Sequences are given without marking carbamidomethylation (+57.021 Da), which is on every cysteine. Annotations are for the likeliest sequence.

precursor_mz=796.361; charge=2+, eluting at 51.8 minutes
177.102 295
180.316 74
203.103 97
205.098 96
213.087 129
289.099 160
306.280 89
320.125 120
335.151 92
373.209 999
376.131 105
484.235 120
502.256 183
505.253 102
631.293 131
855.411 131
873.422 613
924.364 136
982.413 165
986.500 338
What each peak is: a2 = 203.103; b2-H2O = 213.087; int CQ = 289.099; y3 = 373.209; int SCQ = 376.131; y4 = 502.256; y5 = 631.293; y7-H2O = 855.411; y7 = 873.422; y8 = 986.500
Rank 1: ETSCQIEIEEPEK
Match confidence: 0.90
Not ruled out: none
Calculated mass: 1590.7083 Da
Bond coverage: 5 of 12
Measured neutral mass: 1590.707 Da

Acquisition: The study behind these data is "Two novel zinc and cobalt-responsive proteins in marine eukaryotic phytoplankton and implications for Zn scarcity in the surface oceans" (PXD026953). Sample details: organism: Thalassiosira pseudonana; strain: CCMP1335; material: whole cells; treatment: cobalt added (no zinc); time: log phase; medium: EDTA-buffered trace metal seawater medium. Enzyme: trypsin. The measurements were made on Q Exactive.